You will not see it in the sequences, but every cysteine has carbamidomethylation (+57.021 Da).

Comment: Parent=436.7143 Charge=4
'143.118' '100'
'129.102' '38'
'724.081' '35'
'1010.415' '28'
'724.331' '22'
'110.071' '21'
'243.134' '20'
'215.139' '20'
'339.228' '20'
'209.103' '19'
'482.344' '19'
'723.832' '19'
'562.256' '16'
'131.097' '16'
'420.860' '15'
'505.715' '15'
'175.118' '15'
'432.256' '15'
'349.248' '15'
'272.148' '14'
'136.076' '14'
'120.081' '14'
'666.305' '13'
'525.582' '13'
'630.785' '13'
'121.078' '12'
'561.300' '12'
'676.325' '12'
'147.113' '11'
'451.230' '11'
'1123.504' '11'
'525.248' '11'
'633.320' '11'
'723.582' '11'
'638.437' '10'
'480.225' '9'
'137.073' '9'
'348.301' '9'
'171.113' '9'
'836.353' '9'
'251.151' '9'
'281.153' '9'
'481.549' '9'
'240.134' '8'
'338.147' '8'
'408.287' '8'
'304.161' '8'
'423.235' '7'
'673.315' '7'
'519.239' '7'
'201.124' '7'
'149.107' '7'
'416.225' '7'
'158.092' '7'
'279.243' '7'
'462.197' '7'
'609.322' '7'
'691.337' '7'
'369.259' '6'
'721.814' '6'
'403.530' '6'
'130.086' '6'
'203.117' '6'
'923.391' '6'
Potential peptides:
  GILEAHLSSCDEKER (confidence 99%)
PTMs: only the fixed ones
Formula: C71H118N22O27S
Calculated monoisotopic mass: 1742.8257 Da
Precursor mass error: +1.3 ppm
Intensity explained: 55%
Bonds covered: 12 of 14
What each peak is:
'143.118' '100' (a2)
'129.102' '38' (n/a)
'724.081' '35' (n/a)
'1010.415' '28' (y8)
'724.331' '22' (n/a)
'110.071' '21' (imm. H)
'243.134' '20' (internal-LE)
'215.139' '20' (internal-LE-CO)
'339.228' '20' (n/a)
'209.103' '19' (internal-AH)
'482.344' '19' (n/a)
'723.832' '19' (n/a)
'562.256' '16' (y9²⁺)
'131.097' '16' (n/a)
'420.860' '15' (y10³⁺)
'505.715' '15' (y8²⁺)
'175.118' '15' (y1)
'432.256' '15' (y3)
'349.248' '15' (n/a)
'272.148' '14' (y4-H2O²⁺)
'136.076' '14' (n/a)
'120.081' '14' (n/a)
'666.305' '13' (y11²⁺)
'525.582' '13' (y13³⁺+i)
'630.785' '13' (y10²⁺)
'121.078' '12' (n/a)
'561.300' '12' (y4)
'676.325' '12' (y5)
'147.113' '11' (n/a)
'451.230' '11' (internal-LEAH)
'1123.504' '11' (y9)
'525.248' '11' (y13³⁺)
'633.320' '11' (n/a)
'723.582' '11' (n/a)
'638.437' '10' (n/a)
'480.225' '9' (n/a)
'137.073' '9' (n/a)
'348.301' '9' (n/a)
'171.113' '9' (b2)
'836.353' '9' (y6)
'251.151' '9' (internal-HL)
'281.153' '9' (y4²⁺)
'481.549' '9' (n/a)
'240.134' '8' (n/a)
'338.147' '8' (internal-EAH)
'408.287' '8' (n/a)
'304.161' '8' (y2)
'423.235' '7' (n/a)
'673.315' '7' (n/a)
'519.239' '7' (n/a)
'201.124' '7' (internal-LS)
'149.107' '7' (n/a)
'416.225' '7' (n/a)
'158.092' '7' (y1-NH3)
'279.243' '7' (n/a)
'462.197' '7' (y7²⁺)
'609.322' '7' (n/a)
'691.337' '7' (n/a)
'369.259' '6' (n/a)
'721.814' '6' (y12-H2O²⁺)
'403.530' '6' (n/a)
'130.086' '6' (n/a)
'203.117' '6' (n/a)
'923.391' '6' (y7)

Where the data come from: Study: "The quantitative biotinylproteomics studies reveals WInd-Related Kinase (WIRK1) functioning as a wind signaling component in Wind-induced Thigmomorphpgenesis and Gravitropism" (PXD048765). Species sampled: Arabidopsis thaliana. Sample details: material: aerial parts; treatment: wind 4 m/s for 5 min; genotype: MKK1-TurboID transgenic. Measurements were performed with Orbitrap Fusion Lumos as the instrument.